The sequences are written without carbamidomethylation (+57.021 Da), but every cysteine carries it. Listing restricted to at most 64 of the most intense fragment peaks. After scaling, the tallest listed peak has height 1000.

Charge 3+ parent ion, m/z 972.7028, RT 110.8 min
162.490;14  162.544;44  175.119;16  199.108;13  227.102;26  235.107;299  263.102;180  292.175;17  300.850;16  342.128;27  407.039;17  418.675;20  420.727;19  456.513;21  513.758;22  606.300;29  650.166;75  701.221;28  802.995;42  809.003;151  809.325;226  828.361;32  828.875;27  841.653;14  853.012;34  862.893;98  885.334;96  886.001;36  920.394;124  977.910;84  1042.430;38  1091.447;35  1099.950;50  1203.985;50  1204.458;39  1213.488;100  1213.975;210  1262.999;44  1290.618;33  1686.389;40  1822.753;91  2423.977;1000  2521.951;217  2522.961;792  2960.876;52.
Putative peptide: DFMPEDEDDS(+79.97)GEEEGQRFFAGGSER
Probability: 0.90
Monoisotopic mass: 2915.0865 Da
Cleavages seen: 6 of 24
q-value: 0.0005
Measured neutral mass: 2915.087 Da
Ions assigned: 175.119 y1; 199.108 int(PE-CO); 227.102 int(PE); 235.107 a2; 263.102 b2; 342.128 int(PED); 513.758 y9++; 606.300 y11++; 841.653 y22+++; 862.893 y16-H3PO4++; 885.334 y23+++; 920.394 y17-H3PO4++; 977.910 y18-H3PO4++; 1042.430 y19-H3PO4++; 1099.950 y20-H3PO4++; 1204.458 y21-H2O++; 1822.753 y16; 2522.961 y22

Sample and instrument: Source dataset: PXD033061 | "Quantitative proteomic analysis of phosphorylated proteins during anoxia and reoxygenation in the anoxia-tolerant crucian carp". Derived from Carassius carassius. Recorded for this sample: material: brain; extract: phosphopeptides (TiO2 enrichment). Digest: trypsin. Note that the instrument was Q Exactive.